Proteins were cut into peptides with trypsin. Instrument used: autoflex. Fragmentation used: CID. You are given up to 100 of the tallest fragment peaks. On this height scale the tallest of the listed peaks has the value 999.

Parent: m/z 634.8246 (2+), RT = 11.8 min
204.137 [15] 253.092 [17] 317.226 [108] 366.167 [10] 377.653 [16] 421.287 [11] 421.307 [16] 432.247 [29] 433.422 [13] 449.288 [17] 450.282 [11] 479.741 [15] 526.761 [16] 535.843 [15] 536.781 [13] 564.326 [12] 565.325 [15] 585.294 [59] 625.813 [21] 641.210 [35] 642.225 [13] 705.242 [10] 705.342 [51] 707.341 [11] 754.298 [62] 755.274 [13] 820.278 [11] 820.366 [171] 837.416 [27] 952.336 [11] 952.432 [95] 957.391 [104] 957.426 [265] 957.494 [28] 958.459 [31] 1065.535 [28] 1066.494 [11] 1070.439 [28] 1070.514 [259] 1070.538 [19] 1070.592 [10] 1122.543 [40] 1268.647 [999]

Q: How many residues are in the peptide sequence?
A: Length: 12 residues.

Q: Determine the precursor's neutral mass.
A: 1267.635 Da, calculated as (m/z − 1.00728) × 2.

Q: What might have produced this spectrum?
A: {"VVIHDGTDDLGK": "confident"}

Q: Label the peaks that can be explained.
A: {"204.137": "y2", "432.247": "y4", "705.342": "y7", "820.366": "y8", "957.426": "y9", "1070.514": "y10", "585.294": "y11++", "449.288": "b4", "837.416": "b8", "952.432": "b9", "1065.535": "b10", "1122.543": "b11", "526.761": "y10-H2O++", "625.813": "precursor-H2O++", "1268.647": "precursor"}